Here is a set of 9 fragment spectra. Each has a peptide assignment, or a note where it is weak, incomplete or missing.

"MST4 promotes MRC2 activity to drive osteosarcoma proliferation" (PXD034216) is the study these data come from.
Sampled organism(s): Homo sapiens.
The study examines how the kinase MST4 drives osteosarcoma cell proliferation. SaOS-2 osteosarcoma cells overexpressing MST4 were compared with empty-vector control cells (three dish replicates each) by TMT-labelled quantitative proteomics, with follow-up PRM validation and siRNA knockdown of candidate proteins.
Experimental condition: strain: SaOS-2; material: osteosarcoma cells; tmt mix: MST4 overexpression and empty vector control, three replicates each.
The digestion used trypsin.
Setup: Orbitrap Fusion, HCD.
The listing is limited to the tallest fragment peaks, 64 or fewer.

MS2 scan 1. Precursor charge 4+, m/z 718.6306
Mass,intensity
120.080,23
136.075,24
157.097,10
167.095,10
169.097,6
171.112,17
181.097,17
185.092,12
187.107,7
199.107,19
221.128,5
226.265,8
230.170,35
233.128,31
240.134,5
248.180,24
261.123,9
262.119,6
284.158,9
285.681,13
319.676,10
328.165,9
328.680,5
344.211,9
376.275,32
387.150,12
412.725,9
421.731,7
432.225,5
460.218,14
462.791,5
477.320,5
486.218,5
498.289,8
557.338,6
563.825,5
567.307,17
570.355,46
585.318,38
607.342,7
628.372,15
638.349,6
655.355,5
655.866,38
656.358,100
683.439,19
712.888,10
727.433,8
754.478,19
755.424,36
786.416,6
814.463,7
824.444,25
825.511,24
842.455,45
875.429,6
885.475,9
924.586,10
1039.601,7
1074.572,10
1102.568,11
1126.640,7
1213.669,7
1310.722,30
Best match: (tmt)-GGPGSAVSPYPTFNPSSDVAALH(cam)K(tmt) [strong]
Matched peaks: Imm-F at 120.080; Imm-Y at 136.075; internal-SP-CO at 157.097; internal-VS-H2O at 169.097; internal-AV at 171.112; internal-PT-H2O at 181.097; internal-SP at 185.092; internal-VS at 187.107; internal-PT at 199.107; intact tag at 230.170; internal-PY-CO at 233.128; internal-PY at 261.123; internal-FN at 262.119; internal-VSP at 284.158; y_2++ at 285.681; b_2 at 344.211; y_1 at 376.275; internal-PSSD at 387.150; internal-PTFN at 460.218; y_6++ at 462.791; internal-PSSDV at 486.218; b_4 at 498.289; y_8++ at 563.825; b_5-H2O at 567.307; y_2 at 570.355; b_5 at 585.318; y_9++ at 607.342; b_6-H2O at 638.349; y_10++ at 655.866; b_6 at 656.358; y_3 at 683.439; y_11++ at 712.888; a_7 at 727.433; y_4 at 754.478; b_7 at 755.424; y_12++ at 786.416; a_8 at 814.463; b_8-H2O at 824.444; y_5 at 825.511; b_8 at 842.455; y_14++ at 885.475; y_6 at 924.586; y_7 at 1039.601; a_10 at 1074.572; b_10 at 1102.568; y_8 at 1126.640; y_9 at 1213.669; y_10 at 1310.722

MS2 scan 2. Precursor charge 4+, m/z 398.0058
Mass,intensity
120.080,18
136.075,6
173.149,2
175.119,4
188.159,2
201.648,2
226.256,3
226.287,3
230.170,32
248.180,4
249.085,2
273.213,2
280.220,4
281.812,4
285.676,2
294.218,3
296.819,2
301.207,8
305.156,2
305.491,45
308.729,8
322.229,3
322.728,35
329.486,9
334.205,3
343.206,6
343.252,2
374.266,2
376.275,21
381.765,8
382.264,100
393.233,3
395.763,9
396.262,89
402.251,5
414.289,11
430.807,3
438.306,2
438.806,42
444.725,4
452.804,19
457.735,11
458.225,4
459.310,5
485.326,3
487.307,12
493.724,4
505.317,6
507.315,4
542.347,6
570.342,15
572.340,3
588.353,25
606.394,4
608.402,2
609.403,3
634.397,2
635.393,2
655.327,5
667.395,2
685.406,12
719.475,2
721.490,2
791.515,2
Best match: (tmt)-K(tmt)GFLPET(-h2o)K(tmt) [strong]; else (tmt)-K(tmt)GFLPE(-h2o)TK(tmt) [very weak]
Matched peaks for the leading candidate: Imm-F at 120.080; intact tag at 230.170; y_3-H2O++ at 285.676; b_1++ at 294.218; b_2++ at 322.728; y_4-H2O++ at 334.205; y_4++ at 343.206; y_1 at 376.275; b_3++ at 396.262; b_4++ at 452.804; y_2 at 459.310; y_3-H2O at 570.342; y_3 at 588.353; y_4-H2O at 667.395; y_4 at 685.406; b_3 at 791.515

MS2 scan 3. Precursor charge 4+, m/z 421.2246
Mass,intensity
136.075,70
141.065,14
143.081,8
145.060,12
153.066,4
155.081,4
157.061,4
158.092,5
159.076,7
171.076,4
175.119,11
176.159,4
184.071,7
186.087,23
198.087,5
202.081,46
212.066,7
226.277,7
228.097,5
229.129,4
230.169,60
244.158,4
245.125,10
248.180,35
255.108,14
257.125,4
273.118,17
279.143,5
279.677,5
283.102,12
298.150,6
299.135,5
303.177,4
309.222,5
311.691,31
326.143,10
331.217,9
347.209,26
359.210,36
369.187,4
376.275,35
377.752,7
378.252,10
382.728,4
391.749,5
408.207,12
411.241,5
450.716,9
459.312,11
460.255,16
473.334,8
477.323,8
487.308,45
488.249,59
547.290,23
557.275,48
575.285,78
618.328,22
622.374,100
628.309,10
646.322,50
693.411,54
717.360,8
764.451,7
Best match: (tmt)-EESAASGGAAYT(-h2o)K(tmt) [moderate]
Matched peaks: Imm-Y at 136.075; internal-SA-H2O at 141.065; internal-AA at 143.081; internal-SG at 145.060; internal-SA at 159.076; internal-SGG-H2O at 184.071; internal-GGA at 186.087; internal-SGG at 202.081; intact tag at 230.169; internal-GGAA at 257.125; internal-ASGG at 273.118; y_3-NH3++ at 303.177; y_3++ at 311.691; a_1 at 331.217; y_4++ at 347.209; b_1 at 359.210; y_1 at 376.275; y_5++ at 382.728; y_6++ at 411.241; y_2 at 459.312; a_2 at 460.255; b_2 at 488.249; a_3 at 547.290; b_3-H2O at 557.275; b_3 at 575.285; a_4 at 618.328; y_3 at 622.374; b_4-H2O at 628.309; b_4 at 646.322; y_4 at 693.411; b_5 at 717.360; y_5 at 764.451

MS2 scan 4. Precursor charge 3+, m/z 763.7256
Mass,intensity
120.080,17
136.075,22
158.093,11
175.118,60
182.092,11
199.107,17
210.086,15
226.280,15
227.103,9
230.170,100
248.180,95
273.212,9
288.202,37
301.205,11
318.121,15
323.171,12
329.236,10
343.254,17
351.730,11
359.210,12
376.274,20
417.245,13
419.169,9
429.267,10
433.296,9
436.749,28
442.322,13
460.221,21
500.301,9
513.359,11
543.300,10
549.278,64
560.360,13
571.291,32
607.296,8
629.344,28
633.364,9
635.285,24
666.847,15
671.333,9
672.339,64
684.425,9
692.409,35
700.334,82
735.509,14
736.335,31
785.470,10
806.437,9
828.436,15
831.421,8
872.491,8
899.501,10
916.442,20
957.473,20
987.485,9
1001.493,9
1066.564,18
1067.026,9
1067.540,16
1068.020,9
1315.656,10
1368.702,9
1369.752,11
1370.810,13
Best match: (tmt)-AQAEAQQ(deam)PTFDALRDELR [very strong]
Matched peaks: Imm-F at 120.080; y_1-NH3 at 158.093; y_1 at 175.118; intact tag at 230.170; a_1 at 273.212; y_2 at 288.202; b_1 at 301.205; y_3 at 417.245; b_2 at 429.267; y_7++ at 436.749; b_3 at 500.301; b_4 at 629.344; y_11++ at 666.847; b_6 at 828.436; y_7 at 872.491; b_7 at 957.473; b_16++ at 1001.493; y_11-NH3 at 1315.656

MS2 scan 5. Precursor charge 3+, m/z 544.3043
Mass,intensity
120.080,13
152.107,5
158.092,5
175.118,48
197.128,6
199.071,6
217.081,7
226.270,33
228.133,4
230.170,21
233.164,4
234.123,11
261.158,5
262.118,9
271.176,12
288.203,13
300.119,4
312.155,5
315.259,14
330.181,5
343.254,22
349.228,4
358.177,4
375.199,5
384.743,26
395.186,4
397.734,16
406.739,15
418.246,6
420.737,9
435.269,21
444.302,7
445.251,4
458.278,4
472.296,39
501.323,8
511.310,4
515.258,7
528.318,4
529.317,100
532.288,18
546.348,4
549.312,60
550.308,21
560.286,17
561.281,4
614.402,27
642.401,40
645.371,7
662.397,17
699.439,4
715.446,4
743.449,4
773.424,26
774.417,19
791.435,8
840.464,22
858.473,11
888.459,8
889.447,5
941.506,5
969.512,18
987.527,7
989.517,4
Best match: (tmt)-LEGLTD(-h2o)EINFLR [moderate]; else (tmt)-LEGLTDE(-h2o)INFLR [very weak]; else (tmt)-LEGLT(-h2o)DEINFLR [very weak]
Matched peaks for the leading candidate: Imm-F at 120.080; y_1-NH3 at 158.092; y_1 at 175.118; internal-TD(-h2o) at 199.071; internal-IN at 228.133; intact tag at 230.170; internal-FL-CO at 233.164; internal-NF-CO at 234.123; internal-FL at 261.158; internal-NF at 262.118; y_2-NH3 at 271.176; y_2 at 288.203; internal-LTD(-h2o) at 312.155; a_1 at 315.259; b_1 at 343.254; internal-INF at 375.199; y_3-NH3 at 418.246; y_3 at 435.269; a_2 at 444.302; b_2 at 472.296; a_3 at 501.323; b_3-H2O at 511.310; b_3 at 529.317; y_4-NH3 at 532.288; y_4 at 549.312; a_4 at 614.402; b_4 at 642.401; y_5-NH3 at 645.371; y_5 at 662.397; b_5 at 743.449; y_6-H2O at 773.424; y_6-NH3 at 774.417; y_6 at 791.435; b_6 at 840.464; y_7 at 888.459; a_7 at 941.506; b_7 at 969.512

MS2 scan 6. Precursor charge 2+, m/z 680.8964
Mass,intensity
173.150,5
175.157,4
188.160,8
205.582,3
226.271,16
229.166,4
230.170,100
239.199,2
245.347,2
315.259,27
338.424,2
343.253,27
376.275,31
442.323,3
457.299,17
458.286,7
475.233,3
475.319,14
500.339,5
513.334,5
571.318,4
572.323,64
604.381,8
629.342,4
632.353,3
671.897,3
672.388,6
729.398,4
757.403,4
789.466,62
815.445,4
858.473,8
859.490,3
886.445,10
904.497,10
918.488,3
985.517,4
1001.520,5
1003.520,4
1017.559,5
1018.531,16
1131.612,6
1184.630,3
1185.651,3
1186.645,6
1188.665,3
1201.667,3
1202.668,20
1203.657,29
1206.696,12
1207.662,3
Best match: (tmt)-INN(deam)GQEVK(tmt) [very strong]
Matched peaks: intact tag at 230.170; a_1 at 315.259; b_1 at 343.253; y_1 at 376.275; b_2 at 457.299; b_3 at 572.323; y_3 at 604.381; b_4 at 629.342; p-H2O++ at 671.897; p-NH3++ at 672.388; b_5 at 757.403; y_5 at 789.466; b_6 at 886.445; y_6 at 904.497; b_7 at 985.517; y_7-NH3 at 1001.520; y_7 at 1018.531

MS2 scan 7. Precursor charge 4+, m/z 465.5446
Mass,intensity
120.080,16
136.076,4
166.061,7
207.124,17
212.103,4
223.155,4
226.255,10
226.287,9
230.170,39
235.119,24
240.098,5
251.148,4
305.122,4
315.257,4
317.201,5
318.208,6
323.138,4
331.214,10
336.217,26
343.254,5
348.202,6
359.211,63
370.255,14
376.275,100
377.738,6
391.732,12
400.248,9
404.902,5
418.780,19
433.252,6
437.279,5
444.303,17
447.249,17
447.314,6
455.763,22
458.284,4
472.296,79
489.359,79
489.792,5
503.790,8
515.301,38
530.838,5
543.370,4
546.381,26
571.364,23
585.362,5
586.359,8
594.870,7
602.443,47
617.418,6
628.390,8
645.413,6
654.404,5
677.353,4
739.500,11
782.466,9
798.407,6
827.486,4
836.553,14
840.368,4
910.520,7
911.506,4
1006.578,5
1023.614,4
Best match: (tmt)-ELVT(-h2o)QQLPHLLK(tmt) [strong]
Matched peaks: internal-PH-CO at 207.124; internal-T(-h2o)Q at 212.103; internal-HL-CO at 223.155; intact tag at 230.170; internal-PH at 235.119; internal-HL at 251.148; a_1 at 331.214; internal-LPH at 348.202; b_1 at 359.211; y_4++ at 370.255; y_1 at 376.275; y_5++ at 418.780; a_2 at 444.303; b_2 at 472.296; y_2 at 489.359; y_7-NH3++ at 530.838; a_3 at 543.370; b_3 at 571.364; y_8-NH3++ at 594.870; y_3 at 602.443; b_4 at 654.404; y_4 at 739.500; b_5 at 782.466; y_5 at 836.553; b_6 at 910.520; b_7-NH3 at 1006.578

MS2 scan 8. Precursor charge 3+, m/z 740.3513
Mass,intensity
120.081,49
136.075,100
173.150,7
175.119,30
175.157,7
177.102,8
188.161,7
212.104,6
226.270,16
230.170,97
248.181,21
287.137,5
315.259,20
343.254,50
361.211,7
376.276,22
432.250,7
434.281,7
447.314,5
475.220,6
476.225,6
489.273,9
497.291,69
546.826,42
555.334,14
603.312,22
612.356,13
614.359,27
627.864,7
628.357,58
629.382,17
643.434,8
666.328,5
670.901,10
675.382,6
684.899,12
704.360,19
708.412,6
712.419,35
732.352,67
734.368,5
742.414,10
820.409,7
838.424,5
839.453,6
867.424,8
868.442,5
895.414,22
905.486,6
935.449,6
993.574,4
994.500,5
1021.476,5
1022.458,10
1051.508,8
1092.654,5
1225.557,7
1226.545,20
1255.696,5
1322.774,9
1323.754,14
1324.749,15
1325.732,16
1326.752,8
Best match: (tmt)-MAGNEYVGFSNAT(-h2o)FQSER [moderate]; else (tmt)-MAGNEYVGFS(-h2o)NATFQSER [very weak]; else (tmt)-MAGNEYVGFSNATFQS(-h2o)ER [very weak]
Matched peaks for the leading candidate: Imm-F at 120.081; Imm-Y at 136.075; y_1 at 175.119; intact tag at 230.170; y_2-NH3 at 287.137; b_1 at 361.211; b_2 at 432.250; b_3 at 489.273; b_4 at 603.312; y_5 at 666.328; a_5 at 704.360; b_5 at 732.352; y_7 at 820.409; a_6 at 867.424; b_6 at 895.414; b_7 at 994.500; y_9 at 1021.476; b_8 at 1051.508; y_11 at 1225.557

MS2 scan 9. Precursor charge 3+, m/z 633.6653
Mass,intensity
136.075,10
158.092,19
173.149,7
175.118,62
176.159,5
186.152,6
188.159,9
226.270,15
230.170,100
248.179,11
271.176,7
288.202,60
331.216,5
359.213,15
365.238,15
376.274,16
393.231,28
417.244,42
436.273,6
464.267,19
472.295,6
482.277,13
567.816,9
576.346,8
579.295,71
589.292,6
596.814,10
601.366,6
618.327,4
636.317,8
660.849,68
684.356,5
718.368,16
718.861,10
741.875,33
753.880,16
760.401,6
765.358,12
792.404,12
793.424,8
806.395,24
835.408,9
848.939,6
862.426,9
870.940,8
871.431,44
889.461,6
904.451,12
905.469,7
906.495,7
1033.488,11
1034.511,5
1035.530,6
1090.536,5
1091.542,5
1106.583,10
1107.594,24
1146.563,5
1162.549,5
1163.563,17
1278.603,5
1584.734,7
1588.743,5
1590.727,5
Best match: (tmt)-YAN(deam)GETSK(tmt)GDELR [very strong]
Matched peaks: Imm-Y at 136.075; y_1-NH3 at 158.092; y_1 at 175.118; intact tag at 230.170; y_2-NH3 at 271.176; y_2 at 288.202; a_1 at 365.238; b_1 at 393.231; y_3 at 417.244; a_2 at 436.273; b_2 at 464.267; y_8++ at 567.816; b_3 at 579.295; y_5 at 589.292; b_4 at 636.317; y_10++ at 660.849; b_9++ at 684.356; y_11++ at 718.368; b_10++ at 741.875; y_12++ at 753.880; b_5 at 765.358; b_11++ at 806.395